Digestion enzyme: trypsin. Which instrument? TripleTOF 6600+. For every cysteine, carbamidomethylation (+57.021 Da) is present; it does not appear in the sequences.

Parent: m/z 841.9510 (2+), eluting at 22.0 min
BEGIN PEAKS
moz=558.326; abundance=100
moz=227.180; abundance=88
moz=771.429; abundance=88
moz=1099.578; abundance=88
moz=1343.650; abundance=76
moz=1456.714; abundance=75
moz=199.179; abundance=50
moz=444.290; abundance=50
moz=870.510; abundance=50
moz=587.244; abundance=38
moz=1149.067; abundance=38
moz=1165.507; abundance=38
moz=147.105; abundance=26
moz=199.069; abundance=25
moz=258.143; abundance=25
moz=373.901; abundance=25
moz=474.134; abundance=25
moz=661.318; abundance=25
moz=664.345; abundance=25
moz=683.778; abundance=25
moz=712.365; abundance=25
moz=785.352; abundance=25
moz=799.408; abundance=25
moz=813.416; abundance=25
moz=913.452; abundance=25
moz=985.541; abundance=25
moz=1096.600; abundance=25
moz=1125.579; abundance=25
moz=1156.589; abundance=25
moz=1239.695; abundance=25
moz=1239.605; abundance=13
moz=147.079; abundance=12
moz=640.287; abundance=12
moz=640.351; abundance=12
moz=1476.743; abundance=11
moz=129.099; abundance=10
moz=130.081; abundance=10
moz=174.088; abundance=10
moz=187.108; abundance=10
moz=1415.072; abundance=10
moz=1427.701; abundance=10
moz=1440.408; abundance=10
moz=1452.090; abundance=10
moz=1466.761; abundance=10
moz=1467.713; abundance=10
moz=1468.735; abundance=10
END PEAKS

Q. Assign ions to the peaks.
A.
mz,ion
444.29,y4
558.33,y5 +N
771.43,y7 +NV
870.51,y8 +V
985.54,y9 +D
1099.58,y10 +N
1343.65,y12 +DE
1456.71,y13 +I
1125.58,b10
1239.61,b11 +N
199.18,a2

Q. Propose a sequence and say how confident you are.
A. ILIDENDVNVNPSIK (very high)

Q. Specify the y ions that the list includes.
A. y4, y5, y7, y8, y9, y10, y12 and y13.